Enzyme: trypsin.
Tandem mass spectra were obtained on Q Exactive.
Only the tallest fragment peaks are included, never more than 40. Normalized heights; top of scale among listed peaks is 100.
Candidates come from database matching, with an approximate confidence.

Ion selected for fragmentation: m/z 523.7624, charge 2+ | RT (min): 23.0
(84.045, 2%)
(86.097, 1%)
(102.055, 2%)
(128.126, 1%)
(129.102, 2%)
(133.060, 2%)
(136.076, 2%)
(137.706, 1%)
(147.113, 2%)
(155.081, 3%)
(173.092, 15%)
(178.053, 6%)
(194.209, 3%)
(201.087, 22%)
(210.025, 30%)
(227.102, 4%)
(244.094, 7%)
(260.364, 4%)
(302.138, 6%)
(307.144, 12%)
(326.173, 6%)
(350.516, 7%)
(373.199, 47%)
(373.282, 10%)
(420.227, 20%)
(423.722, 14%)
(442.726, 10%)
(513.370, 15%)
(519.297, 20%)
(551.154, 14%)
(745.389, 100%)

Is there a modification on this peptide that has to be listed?
Yes, the peptide bears carbamidomethylation on C8.

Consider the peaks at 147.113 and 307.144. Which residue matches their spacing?
Peak-to-peak difference 160.031; matches cysteine (C) with carbamidomethylation, residue mass 160.031.

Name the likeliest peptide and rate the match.
AETPEVIC[+57.0215]K
ID confidence: high, 99%
Lower-ranked matches: none in contention

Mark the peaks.
84.05: imm. E-H2O
86.10: imm. L/I
102.06: imm. E
129.10: y1-H2O
147.11: y1
173.09: a2
201.09: b2
227.10: int PE
302.14: b3
307.14: y2
326.17: int PEV
373.20: y6 2+
420.23: y3
423.72: y7 2+
519.30: y4
745.39: y6

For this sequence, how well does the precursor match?
The deviation from the calculated m/z of 523.7630 is -1.1 ppm.

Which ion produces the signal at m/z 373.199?
The peak at m/z 373.199 is the ion y6 2+, which here means the last 6 residues (PEVICK), charge 2+.